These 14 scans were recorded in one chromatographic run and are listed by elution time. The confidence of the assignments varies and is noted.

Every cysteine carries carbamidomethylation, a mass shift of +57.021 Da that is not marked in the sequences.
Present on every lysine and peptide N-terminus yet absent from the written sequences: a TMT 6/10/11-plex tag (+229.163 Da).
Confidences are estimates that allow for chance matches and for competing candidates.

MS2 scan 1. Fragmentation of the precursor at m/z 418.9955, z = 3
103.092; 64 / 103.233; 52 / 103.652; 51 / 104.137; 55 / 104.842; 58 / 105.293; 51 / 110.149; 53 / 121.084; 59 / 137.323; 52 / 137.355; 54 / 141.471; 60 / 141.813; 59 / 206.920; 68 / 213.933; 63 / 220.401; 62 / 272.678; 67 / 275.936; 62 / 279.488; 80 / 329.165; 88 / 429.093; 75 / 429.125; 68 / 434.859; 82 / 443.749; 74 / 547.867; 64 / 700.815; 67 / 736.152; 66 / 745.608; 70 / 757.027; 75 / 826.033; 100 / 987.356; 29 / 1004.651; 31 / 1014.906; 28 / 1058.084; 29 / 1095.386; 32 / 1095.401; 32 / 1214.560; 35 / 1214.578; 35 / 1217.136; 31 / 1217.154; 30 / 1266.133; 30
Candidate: unidentified

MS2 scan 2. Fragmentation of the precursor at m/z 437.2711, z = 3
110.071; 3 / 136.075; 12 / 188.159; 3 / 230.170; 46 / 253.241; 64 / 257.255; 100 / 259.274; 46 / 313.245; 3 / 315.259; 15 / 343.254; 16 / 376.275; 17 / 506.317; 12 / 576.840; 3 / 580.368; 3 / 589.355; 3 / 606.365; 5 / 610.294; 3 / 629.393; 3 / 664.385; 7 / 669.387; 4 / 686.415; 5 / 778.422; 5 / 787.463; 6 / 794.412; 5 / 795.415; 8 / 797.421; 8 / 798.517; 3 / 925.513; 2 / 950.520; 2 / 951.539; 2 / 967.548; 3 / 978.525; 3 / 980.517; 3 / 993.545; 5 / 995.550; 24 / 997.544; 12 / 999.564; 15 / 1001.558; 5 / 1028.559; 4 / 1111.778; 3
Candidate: IYTGNRK, 0.90
Calculated mass: 1308.7920 Da
Cleavages seen: 5 of 6
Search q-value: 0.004
Order taken from the database: T3-G4
Fragment assignments: 136.075 = immonium Y; 230.170 = tag ion; 315.259 = a1; 343.254 = b1; 376.275 = y1; 506.317 = b2; 589.355 = b3-H2O; 629.393 = y3-NH3; 664.385 = b4; 686.415 = y4-NH3; 778.422 = b5; 787.463 = y5-NH3; 950.520 = y6-NH3; 967.548 = y6

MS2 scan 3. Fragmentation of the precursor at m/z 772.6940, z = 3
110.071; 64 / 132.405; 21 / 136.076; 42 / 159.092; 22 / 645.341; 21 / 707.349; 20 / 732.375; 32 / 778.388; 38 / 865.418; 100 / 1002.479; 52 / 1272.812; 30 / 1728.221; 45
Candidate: SPSGSSYSGSSTHSAGTWSTR, 0.90
Calculated mass: 2315.0617 Da
Cleavages seen: 6 of 20
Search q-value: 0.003
Order taken from the database: S1-S5, Y7-T12, G16-R21
Fragment assignments: 110.071 = immonium H; 136.076 = immonium Y; 159.092 = immonium W; 645.341 = b5; 707.349 = y6; 732.375 = b6; 778.388 = y7; 865.418 = y8; 1002.479 = y9

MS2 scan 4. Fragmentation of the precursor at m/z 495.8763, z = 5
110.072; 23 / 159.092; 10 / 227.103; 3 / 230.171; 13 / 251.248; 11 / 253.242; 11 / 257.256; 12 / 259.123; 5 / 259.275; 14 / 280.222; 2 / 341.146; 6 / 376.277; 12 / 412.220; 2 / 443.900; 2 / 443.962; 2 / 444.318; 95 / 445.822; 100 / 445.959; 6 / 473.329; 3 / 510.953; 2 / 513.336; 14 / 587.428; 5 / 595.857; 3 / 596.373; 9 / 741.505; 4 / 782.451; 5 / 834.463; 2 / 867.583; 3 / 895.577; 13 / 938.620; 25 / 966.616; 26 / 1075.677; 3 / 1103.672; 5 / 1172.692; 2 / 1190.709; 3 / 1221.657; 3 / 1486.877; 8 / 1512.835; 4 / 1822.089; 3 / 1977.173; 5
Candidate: KPGPGAHSPENVWM(ox)HK, 0.98
Calculated mass: 2474.3461 Da
Cleavages seen: 9 of 15
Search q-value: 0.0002
Order taken from the database: P2-G3, P4-G5, P9-N11, V12-M14
Fragment assignments: 110.072 = immonium H; 159.092 = immonium W; 230.171 = tag ion; 341.146 = int(PEN); 376.277 = y1; 510.953 = b11^3; 513.336 = y2; 587.428 = b1; 595.857 = b8^2; 596.373 = y3-CH4SO; 741.505 = b3; 782.451 = y4-CH4SO; 867.583 = a5; 895.577 = b5; 938.620 = a6; 966.616 = b6; 1075.677 = a7; 1103.672 = b7; 1172.692 = b8-H2O; 1190.709 = b8; 1221.657 = y8-CH4SO; 1512.835 = b11-H2O

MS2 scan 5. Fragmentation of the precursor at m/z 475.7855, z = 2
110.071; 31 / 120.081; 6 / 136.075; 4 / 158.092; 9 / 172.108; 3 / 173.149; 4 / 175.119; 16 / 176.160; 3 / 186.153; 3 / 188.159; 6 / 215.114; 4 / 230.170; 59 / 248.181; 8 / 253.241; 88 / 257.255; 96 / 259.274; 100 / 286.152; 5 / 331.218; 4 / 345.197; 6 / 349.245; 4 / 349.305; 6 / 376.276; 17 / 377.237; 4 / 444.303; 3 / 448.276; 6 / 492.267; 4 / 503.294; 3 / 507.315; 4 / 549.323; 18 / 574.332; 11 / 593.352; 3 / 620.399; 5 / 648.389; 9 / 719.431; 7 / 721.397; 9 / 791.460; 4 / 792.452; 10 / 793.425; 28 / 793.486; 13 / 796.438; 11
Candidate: FATVAGR, 0.95
Calculated mass: 949.5548 Da
Cleavages seen: 6 of 6
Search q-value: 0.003
Order taken from the database: none
Fragment assignments: 120.081 = immonium F; 158.092 = y1-NH3; 175.119 = y1; 215.114 = y2-NH3; 230.170 = tag ion; 286.152 = y3-NH3; 349.245 = a1; 377.237 = b1; 448.276 = b2; 503.294 = y5; 549.323 = b3; 574.332 = y6; 620.399 = a4; 648.389 = b4; 719.431 = b5

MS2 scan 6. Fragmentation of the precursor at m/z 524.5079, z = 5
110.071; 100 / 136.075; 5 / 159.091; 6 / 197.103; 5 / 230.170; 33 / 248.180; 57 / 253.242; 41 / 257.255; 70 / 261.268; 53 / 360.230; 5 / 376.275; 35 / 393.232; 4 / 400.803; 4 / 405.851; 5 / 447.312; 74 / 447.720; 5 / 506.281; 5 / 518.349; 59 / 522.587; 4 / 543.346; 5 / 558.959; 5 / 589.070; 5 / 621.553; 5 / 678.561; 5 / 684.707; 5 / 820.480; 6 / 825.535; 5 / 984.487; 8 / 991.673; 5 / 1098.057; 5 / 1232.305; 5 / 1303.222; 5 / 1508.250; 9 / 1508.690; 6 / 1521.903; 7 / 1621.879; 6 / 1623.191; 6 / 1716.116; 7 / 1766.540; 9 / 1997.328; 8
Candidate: unknown

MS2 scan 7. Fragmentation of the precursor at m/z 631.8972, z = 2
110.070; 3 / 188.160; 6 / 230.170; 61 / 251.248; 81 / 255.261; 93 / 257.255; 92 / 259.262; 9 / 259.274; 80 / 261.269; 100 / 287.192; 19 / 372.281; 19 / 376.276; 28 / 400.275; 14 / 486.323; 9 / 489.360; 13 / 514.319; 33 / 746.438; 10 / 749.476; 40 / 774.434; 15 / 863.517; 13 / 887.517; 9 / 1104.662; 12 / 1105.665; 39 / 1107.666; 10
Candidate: GINPYIK, 0.80; alternatively something unlisted, 0.20
Fragment assignments: 230.170 = tag ion; 287.192 = b1; 372.281 = a2; 376.276 = y1; 400.275 = b2; 486.323 = a3; 489.360 = y2; 514.319 = b3; 746.438 = a5; 749.476 = y4; 774.434 = b5; 863.517 = y5; 887.517 = b6

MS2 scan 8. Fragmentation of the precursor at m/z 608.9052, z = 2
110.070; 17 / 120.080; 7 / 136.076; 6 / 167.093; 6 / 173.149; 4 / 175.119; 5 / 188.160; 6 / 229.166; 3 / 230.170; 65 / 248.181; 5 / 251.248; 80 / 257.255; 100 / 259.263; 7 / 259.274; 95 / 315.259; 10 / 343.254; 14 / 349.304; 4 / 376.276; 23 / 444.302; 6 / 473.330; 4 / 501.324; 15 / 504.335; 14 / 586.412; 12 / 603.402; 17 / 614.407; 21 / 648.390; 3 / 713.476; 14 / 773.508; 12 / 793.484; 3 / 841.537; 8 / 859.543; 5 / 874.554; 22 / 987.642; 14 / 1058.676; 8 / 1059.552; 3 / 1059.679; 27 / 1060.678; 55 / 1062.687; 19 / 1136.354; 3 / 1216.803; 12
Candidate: LTGIVQK, 0.85; alternatively something unlisted, 0.15
Calculated mass: 1215.7957 Da
Cleavages seen: 6 of 6
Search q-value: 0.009
Order taken from the database: none
Fragment assignments: 230.170 = tag ion; 315.259 = a1; 343.254 = b1; 376.276 = y1; 444.302 = b2; 473.330 = a3; 501.324 = b3; 504.335 = y2; 586.412 = a4; 603.402 = y3; 614.407 = b4; 713.476 = b5; 773.508 = y5; 841.537 = b6; 874.554 = y6; 1216.803 = prec

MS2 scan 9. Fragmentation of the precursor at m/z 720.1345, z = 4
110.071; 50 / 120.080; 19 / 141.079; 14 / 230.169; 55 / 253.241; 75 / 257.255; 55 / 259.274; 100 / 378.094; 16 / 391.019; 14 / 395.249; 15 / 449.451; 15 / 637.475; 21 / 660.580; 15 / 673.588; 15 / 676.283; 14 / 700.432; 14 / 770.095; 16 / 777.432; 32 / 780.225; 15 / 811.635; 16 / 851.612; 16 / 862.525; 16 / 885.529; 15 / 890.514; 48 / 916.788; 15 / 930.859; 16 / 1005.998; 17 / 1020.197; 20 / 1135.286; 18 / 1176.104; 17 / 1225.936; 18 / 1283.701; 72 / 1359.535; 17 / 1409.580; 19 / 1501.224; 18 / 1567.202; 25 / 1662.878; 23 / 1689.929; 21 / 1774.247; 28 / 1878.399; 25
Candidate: no reliable match

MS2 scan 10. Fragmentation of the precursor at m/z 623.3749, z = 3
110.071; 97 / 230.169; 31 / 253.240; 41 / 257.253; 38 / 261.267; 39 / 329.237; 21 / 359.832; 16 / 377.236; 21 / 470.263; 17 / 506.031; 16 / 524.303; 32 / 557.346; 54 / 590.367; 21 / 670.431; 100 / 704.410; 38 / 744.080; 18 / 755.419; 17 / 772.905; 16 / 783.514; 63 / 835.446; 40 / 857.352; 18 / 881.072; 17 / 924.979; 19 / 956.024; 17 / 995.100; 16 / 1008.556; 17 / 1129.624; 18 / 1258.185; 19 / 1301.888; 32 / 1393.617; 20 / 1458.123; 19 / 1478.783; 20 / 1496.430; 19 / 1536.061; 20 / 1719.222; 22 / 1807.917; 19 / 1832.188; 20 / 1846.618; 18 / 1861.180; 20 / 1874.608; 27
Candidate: VVELLHLAEQMK, 0.55; alternatively something unlisted, 0.45
Fragment assignments: 110.071 = immonium H; 230.169 = tag ion; 329.237 = b1; 557.346 = b3; 670.431 = b4; 783.514 = b5; 835.446 = y5

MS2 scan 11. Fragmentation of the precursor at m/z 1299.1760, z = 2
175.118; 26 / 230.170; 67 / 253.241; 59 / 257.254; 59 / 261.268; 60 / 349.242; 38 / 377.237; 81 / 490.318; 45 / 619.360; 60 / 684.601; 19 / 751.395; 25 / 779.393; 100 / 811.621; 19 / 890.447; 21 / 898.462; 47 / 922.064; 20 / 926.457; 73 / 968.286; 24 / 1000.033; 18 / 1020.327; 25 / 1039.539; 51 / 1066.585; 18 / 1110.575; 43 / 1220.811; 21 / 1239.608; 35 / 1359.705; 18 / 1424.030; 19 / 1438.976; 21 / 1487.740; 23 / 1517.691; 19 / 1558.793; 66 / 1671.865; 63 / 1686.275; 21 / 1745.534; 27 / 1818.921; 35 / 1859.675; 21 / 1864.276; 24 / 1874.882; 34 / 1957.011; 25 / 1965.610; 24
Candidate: unidentified

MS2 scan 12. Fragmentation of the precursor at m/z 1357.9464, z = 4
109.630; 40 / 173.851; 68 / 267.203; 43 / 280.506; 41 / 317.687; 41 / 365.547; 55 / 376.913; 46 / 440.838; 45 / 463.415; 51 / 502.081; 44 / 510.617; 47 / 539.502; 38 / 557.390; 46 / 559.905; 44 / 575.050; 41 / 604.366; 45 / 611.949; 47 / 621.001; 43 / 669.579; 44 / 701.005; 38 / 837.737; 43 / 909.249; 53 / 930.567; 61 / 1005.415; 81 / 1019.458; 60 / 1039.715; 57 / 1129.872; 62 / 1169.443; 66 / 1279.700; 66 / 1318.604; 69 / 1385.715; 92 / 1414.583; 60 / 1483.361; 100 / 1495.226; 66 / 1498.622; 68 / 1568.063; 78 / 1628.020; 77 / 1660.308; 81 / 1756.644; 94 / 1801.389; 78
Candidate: not identified

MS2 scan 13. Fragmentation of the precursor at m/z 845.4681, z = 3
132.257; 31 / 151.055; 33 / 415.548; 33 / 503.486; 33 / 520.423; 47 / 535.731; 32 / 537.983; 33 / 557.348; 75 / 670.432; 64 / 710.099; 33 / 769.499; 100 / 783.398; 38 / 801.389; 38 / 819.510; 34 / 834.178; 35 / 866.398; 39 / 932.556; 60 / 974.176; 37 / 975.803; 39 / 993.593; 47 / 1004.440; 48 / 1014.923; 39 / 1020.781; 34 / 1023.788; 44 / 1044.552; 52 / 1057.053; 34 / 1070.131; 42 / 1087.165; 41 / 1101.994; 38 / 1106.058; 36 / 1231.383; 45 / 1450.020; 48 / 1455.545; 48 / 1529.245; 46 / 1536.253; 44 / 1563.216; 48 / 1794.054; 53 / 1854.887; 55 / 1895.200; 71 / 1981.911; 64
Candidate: VIDIVYPVSAGFEGLVPCLTR, 0.90
Calculated mass: 2533.3817 Da
Cleavages seen: 5 of 20
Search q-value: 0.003
Order taken from the database: V1-D3, P7-F12, E13-R21
Fragment assignments: 557.348 = b3; 670.432 = b4; 769.499 = b5; 932.556 = b6; 1044.552 = y9

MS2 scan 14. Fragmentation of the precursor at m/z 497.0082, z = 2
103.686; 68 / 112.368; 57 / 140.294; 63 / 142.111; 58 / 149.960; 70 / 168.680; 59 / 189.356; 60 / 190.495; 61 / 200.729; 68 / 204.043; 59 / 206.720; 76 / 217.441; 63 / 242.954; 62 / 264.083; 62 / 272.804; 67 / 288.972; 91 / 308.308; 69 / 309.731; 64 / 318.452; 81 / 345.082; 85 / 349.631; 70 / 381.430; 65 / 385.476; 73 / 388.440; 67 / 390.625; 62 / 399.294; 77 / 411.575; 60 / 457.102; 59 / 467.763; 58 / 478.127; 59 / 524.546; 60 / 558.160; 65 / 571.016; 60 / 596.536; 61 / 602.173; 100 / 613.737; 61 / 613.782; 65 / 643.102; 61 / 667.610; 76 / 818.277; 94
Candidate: unassigned

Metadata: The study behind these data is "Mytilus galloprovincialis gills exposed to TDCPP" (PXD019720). Sample: Mytilus galloprovincialis. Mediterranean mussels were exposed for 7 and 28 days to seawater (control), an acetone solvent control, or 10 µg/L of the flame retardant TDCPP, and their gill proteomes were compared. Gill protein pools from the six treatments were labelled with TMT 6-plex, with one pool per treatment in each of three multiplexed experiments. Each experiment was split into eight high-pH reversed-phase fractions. Conditions of this sample: run type: fraction series; material: gills; mixed conditions: control, solvent control (acetone) and TDCPP 10 µg/L at 7 and 28 days; extract: high pH reversed-phase peptide fraction; fraction: fraction 7. Protease used: trypsin. The peptides were measured on LTQ Orbitrap Elite.